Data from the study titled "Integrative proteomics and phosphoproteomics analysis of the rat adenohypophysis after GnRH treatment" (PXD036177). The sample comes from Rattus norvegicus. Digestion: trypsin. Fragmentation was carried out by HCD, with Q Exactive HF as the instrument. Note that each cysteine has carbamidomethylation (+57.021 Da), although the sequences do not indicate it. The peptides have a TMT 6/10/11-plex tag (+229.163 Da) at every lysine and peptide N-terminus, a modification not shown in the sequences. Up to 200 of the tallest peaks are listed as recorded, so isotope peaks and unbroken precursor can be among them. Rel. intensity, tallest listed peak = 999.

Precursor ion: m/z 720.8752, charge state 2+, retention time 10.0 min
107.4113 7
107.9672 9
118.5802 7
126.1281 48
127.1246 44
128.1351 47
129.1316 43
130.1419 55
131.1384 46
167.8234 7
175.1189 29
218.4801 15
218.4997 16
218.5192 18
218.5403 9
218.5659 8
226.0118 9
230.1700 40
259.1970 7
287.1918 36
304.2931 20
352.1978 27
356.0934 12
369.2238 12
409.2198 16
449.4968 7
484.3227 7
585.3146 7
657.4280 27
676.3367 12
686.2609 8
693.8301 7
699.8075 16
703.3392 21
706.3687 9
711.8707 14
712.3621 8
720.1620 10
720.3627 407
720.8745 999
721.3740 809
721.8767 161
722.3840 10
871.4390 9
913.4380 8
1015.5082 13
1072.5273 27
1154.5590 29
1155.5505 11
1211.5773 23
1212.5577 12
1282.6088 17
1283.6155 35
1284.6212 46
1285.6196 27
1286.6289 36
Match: GPGSGQSAGSGPPR (99%)
PTMs: only the fixed ones | Elemental formula: C56[13C]4H98N19[15N]O21 | Calculated mass: 1439.7320 Da | Backbone bonds with an ion: 7 of 13 | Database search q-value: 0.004
Marked peaks: y1 at 175.12; y3 at 369.22; y10 at 913.44; y13 at 1154.56; b1 at 287.19; b5 at 585.31; b8 at 871.44; b10 at 1015.51; b11 at 1072.53; y3-NH3 at 352.20; y4-NH3 at 409.22; a1 at 259.20; precursor-H2O++ at 711.87; precursor-NH3++ at 712.36; precursor++ at 720.87; whole tag at 230.17; reporter at 126.13; reporter at 127.12; reporter at 128.14; reporter at 129.13; reporter at 130.14; reporter at 131.14; precursor++ isotope at 721.37; precursor++ 2nd isotope at 721.88; precursor++ 3rd isotope at 722.38